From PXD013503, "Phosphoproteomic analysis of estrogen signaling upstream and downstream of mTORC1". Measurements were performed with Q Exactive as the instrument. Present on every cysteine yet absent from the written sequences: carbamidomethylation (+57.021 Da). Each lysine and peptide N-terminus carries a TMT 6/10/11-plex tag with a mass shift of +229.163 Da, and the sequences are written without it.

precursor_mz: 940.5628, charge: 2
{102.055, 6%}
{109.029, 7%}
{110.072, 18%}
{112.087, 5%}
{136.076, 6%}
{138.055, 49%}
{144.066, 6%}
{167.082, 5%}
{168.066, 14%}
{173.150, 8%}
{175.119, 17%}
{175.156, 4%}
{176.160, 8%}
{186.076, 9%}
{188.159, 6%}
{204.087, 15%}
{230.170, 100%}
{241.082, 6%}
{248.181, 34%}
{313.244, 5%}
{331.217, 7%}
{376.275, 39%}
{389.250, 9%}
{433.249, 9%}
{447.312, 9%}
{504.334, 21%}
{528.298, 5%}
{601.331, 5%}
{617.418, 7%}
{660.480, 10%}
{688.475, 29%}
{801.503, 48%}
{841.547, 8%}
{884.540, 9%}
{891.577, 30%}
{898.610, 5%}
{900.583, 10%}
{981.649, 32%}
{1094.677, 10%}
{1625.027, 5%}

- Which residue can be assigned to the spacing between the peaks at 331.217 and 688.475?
  The two peaks differ by 357.258; this matches lysine (K) with a TMT 6/10/11-plex tag, residue mass 357.258.

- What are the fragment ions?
  376.275 [y1] | 447.312 [y2] | 504.334 [y3] | 617.418 [y4] | 801.503 [y6] | 331.217 [b1] | 688.475 [b2] | 898.610 [b4] | 884.540 [y7-H3PO4] | 1094.677 [y9-H3PO4] | 981.649 [b5-H3PO4] | 660.480 [a2] | 891.577 [precursor-H3PO4²⁺] | 230.170 [intact tag]

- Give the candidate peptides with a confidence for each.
  TKPLT[Phospho]PSIGAK (0.99)

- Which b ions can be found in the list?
  b1, b2 and b4.

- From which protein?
  Cyclin-dependent kinase 13 (CDK13, Q14004), residues 584 to 594.

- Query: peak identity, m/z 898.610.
  m/z 898.610 is assigned as b4, that is, the first 4 residues (TKPL), charge 1+.